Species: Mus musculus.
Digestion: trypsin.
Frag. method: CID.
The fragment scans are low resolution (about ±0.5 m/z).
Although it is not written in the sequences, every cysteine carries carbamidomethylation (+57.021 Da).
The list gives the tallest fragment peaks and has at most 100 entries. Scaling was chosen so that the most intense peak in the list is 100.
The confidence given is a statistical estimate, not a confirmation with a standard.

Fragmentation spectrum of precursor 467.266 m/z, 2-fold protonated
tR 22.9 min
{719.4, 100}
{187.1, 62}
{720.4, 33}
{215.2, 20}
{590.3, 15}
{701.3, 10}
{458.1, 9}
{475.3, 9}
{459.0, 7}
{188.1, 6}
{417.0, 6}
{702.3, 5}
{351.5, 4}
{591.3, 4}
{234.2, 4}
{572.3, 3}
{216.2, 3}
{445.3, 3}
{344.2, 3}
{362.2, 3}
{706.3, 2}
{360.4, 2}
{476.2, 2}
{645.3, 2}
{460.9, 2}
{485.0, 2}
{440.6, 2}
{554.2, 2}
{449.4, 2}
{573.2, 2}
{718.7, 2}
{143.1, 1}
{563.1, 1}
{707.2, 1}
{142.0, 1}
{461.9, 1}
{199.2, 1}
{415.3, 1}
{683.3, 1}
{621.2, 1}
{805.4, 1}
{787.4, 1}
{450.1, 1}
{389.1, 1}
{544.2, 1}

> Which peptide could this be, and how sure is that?
TIEDLKSK
P(correct): 0.99
Runners-up: none close

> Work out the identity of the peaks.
{"234.2": "y2", "362.2": "y3", "475.3": "y4", "590.3": "y5", "719.4": "y6", "417.0": "y7++", "215.2": "b2", "701.3": "y6-H2O", "187.1": "a2", "458.1": "precursor-H2O++", "476.2": "y4 isotope", "591.3": "y5 isotope", "720.4": "y6 isotope"}

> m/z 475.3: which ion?
It is y4 at m/z 475.3: the last 4 residues (LKSK), charge 1+.

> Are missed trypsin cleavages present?
n = 1; after K6.

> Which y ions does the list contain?
y2, y3, y4, y5, y6 and y7.

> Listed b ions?
b2.